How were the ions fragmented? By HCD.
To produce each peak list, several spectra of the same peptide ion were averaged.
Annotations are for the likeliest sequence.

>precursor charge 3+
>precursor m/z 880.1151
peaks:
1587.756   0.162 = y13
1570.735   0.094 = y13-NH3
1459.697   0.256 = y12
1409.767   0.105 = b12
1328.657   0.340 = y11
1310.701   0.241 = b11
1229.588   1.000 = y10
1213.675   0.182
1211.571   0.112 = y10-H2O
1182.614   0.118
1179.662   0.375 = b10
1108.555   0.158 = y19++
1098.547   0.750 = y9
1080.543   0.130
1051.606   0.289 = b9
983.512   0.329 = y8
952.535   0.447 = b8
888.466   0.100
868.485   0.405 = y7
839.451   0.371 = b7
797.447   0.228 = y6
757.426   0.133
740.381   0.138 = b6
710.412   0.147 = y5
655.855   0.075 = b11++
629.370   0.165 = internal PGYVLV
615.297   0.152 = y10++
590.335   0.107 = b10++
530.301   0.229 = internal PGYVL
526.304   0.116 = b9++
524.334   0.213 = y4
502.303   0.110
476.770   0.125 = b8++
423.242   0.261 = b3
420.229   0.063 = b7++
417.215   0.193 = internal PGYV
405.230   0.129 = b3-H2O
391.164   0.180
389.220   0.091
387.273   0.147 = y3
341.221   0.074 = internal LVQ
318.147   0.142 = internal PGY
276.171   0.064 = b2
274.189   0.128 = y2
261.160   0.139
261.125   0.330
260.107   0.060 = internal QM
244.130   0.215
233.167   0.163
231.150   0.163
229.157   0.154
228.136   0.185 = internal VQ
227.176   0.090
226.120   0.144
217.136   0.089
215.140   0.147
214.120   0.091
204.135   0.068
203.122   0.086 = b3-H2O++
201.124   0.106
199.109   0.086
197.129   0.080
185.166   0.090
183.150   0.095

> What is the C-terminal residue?
It is arginine (R).

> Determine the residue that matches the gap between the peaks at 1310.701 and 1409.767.
Gap: 99.066 | Match: valine (V) | Residue mass: 99.068

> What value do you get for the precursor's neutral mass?
Take the m/z, subtract 1.00728, multiply what remains by 3, and you get 2637.323 Da.

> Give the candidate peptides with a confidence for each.
KFFPGYVLVQMVMN(+0.98)DASWHLVR (prob. 99%)

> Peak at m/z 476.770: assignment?
It is b8++ at m/z 476.770: the first 8 residues (KFFPGYVL), charge 2+.

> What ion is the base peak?
The m/z 1229.588 peak is y10, meaning the last 10 residues (MNDASWHLVR), charge 1+.